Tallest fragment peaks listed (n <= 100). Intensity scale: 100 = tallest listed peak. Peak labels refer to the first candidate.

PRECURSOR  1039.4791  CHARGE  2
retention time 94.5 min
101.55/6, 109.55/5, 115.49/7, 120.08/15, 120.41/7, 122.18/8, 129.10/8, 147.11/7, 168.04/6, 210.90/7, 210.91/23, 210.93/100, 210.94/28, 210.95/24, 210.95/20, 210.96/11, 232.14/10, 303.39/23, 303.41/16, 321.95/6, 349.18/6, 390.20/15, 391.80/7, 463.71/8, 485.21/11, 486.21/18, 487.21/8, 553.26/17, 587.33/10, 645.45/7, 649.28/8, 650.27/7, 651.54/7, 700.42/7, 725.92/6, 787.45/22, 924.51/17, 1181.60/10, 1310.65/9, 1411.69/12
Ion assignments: y2 at 232.14; y5 at 587.33; y6 at 700.42; y7 at 787.45; y8 at 924.51; y10 at 1181.60; y11 at 1310.65; y12 at 1411.69; Imm-F at 120.08
Proposed peptides:
- FDFEQTEEQHSINQIGR (strong, 90%)
Molecular formula: C89H132N26O32 | Mass error: -3.1 ppm | Share of listed intensity explained: 21% | Bonds covered: 8 of 16 | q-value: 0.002 | From protein: N-sulfoglucosamine sulfohydrolase (Sgsh, Q9VE24) | Protein positions: 135-151 | Species: Drosophila melanogaster | Observed mass: 2076.944 Da

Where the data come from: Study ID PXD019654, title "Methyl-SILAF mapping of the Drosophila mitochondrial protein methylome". Taxon: Drosophila melanogaster. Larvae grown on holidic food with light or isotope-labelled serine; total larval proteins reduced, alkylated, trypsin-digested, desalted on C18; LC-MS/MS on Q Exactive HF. Proteins were digested with trypsin. Precursor fragmentation: HCD.